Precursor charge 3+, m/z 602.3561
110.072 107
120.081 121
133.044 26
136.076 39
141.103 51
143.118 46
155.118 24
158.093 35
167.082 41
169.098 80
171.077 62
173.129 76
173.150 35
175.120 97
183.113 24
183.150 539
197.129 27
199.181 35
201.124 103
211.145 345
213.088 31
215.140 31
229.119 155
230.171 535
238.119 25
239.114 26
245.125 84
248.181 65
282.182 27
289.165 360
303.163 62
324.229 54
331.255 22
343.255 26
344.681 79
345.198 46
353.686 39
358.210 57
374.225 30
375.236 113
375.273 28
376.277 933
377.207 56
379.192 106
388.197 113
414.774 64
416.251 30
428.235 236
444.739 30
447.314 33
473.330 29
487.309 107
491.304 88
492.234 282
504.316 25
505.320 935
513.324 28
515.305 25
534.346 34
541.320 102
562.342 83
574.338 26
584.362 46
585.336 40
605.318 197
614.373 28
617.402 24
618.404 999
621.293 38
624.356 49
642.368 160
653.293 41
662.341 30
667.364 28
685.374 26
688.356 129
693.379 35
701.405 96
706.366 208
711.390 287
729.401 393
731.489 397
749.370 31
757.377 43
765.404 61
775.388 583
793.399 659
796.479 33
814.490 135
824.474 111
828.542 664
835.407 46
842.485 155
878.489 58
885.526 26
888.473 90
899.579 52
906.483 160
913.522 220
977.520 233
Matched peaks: 376.277 [y1 +K(tmt)]; 505.320 [y2 +E]; 618.404 [y3 +L]; 731.489 [y4 +L]; 828.542 [y5 +P]; 414.774 [y5²⁺]; 899.579 [y6 +A]; 377.207 [b1 +(tmt)-M(ox)]; 492.234 [b2 +N(deam)]; 605.318 [b3 +I]; 706.366 [b4 +T]; 793.399 [b5 +S]; 906.483 [b6 +I]; 977.520 [b7 +A]; 487.309 [y2-H2O]; 428.235 [b2-CH4SO]; 541.320 [b3-CH4SO]; 642.368 [b4-CH4SO]; 688.356 [b4-H2O]; 729.401 [b5-CH4SO]; 775.388 [b5-H2O]; 842.485 [b6-CH4SO]; 888.473 [b6-H2O]; 913.522 [b7-CH4SO]; 765.404 [a5]; 878.489 [a6]; 141.103 [int. AP-CO]; 169.098 [int. AP]; 173.129 [int. SI-CO]; 183.113 [int. SI-H2O]; 183.150 [int. PL-CO]; 197.129 [int. IT-H2O]; 201.124 [int. SI]; 211.145 [int. PL]; 215.140 [int. IT]; 229.119 [int. N(deam)I]; 282.182 [int. IAP]; 324.229 [int. PLL]; 230.171 [tag ion]
Interpretation: (tmt)-M(ox)N(deam)ITSIAPLLEK(tmt)
Conf.: secure, 99%
Alternative assignments: none in contention
Chemical formula: C75[13C]8H143N15[15N]2O24S; Theoretical neutral mass: 1804.0422 Da; Matched intensity: 74%; From protein: N-acetylneuraminate (7)9-O-acetyltransferase (Casd1, Q7TN73); Location: 186-197; Neutral mass: 1804.046 Da

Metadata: organism=Mus musculus. Sample details: strain: C57BL/6J; material: pancreatic islets.